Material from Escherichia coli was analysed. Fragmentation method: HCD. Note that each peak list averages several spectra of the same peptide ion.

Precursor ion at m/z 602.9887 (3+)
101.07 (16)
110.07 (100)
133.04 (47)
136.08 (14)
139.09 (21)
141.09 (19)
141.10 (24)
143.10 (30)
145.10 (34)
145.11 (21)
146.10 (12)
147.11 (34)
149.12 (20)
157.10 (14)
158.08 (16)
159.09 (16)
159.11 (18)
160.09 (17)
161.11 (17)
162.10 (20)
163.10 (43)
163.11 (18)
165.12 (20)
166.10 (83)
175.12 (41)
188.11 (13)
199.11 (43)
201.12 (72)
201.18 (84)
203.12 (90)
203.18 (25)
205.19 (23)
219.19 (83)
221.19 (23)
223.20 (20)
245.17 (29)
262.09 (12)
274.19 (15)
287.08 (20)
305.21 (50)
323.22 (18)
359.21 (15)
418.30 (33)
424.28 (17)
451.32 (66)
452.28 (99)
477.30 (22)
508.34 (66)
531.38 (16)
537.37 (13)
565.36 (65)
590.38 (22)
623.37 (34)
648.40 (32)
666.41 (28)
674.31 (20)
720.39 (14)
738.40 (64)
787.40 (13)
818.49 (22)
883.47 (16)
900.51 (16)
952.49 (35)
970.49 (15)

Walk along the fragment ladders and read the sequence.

A neutral mass of 1805.944 Da follows from the precursor at m/z 602.9887 with charge 3+.

The y series goes from the C-terminus, and its starting value is water plus a proton (19.018):
y1 451.32: +432.30 = K(+304.21)
y2 508.34: +57.02 = G
y3 623.37: +115.03 = D
y4 738.40: +115.03 = D
What is left from the last y ion to MH+: 1068.55 = a gap that this step does not resolve

From the N-terminus, the b series, with one proton (1.007) as its origin:
b1 452.28: +451.27 = F with the terminal +304.21
b2 565.36: +113.08 = L/I
b3 666.41: +101.05 = T
b5 883.47: +217.06 = possibly C + N
b6 970.49: +87.02 = S

From b 970.49, y 738.40 and the neutral mass: 99.07 = V

Partial sequence: (itraq8)-FLT{217.06}SVDDGK(itraq8). I and L are not distinguished.

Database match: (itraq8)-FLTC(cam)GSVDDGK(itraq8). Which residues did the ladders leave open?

217.06 Da is C(cam)G, whose residues add up to 217.052.
The peptide's calculated mass is 1805.944 Da.

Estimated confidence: 0.99
Peaks accounted for: 133.04 C(cam) immonium; 305.21 cleaved tag; 424.28 a(1); 451.32 y(1); 452.28 b(1); 508.34 y(2); 537.37 a(2); 565.36 b(2); 623.37 y(3); 648.40 b(3)-H2O; 666.41 b(3); 720.39 y(4)-H2O; 738.40 y(4); 883.47 b(5); 952.49 b(6)-H2O; 970.49 b(6)